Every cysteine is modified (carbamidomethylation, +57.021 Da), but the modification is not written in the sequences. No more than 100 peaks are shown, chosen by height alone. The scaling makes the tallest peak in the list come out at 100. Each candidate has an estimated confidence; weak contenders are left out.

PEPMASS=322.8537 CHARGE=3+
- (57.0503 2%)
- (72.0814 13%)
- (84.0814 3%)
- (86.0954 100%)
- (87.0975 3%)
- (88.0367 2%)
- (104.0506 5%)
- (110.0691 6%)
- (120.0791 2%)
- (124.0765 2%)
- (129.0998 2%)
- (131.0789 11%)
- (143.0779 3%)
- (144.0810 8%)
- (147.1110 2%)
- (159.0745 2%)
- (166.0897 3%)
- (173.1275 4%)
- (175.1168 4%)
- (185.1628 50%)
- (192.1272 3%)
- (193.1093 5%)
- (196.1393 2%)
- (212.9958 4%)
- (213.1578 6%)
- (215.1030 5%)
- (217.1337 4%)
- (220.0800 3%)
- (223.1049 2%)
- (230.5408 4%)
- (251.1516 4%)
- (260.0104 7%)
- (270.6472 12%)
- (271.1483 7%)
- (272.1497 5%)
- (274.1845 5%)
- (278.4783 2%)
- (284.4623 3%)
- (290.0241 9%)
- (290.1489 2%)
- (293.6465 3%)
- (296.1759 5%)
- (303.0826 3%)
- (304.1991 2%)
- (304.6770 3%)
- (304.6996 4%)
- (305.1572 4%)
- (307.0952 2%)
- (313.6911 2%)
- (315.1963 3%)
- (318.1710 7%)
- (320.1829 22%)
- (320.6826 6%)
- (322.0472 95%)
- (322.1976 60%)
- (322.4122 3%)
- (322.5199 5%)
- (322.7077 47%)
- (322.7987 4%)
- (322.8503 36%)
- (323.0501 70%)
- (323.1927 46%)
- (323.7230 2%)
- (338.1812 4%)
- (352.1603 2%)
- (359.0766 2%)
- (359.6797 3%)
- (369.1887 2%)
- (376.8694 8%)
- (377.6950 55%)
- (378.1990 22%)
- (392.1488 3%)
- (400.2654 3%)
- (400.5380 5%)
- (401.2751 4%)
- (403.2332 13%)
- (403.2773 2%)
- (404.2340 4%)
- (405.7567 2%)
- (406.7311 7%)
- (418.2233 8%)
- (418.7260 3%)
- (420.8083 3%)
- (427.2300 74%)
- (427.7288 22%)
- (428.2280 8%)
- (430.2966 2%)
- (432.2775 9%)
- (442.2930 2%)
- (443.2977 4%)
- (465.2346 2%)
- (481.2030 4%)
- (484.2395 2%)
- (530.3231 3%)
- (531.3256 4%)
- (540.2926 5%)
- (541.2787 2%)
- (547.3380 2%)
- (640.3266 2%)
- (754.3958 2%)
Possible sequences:
1. LVDVHEVR (0.90)
Elemental formula: C42H71N13O13
Calculated monoisotopic mass: 965.5294 Da
Precursor error: +10.2 ppm
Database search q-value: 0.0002
Order taken from the database: none
Fragment annotation:
86.0954	imm. L/I
427.2300	y(7)++
377.6950	y(6)++
185.1628	a(2)+
322.8503	prec+++
427.7288	y(7)++ iso1
320.1829	y(5)++
378.1990	y(6)++ iso1
403.2332	y(3)+
72.0814	imm. V
270.6472	y(4)++
428.2280	y(7)++ iso2
418.2233	y(7)-H2O++
271.1483	y(4)++ iso1
213.1578	b(2)+
110.0691	imm. H
320.6826	y(5)++ iso1
215.1030	int. VD
274.1845	y(2)+
540.2926	y(4)+
175.1168	y(1)+
404.2340	y(3)+ iso1
338.1812	b(6)-H2O++
481.2030	int. DVHE
87.0975	imm. L/I iso1
418.7260	y(7)-H2O++ iso1
754.3958	y(6)+
369.1887	y(6)-NH3++
352.1603	int. DVH

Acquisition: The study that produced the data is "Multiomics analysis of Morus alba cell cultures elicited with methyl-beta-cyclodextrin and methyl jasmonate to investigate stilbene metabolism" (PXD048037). The origin of the sample is Morus alba. Recorded for this sample: material: suspension culture cells; extract: total protein, phenol extraction, tryptic digest; time: 24 h. Enzyme: trypsin. Acquired on 6550 iFunnel Q-TOF LC/MS with CID.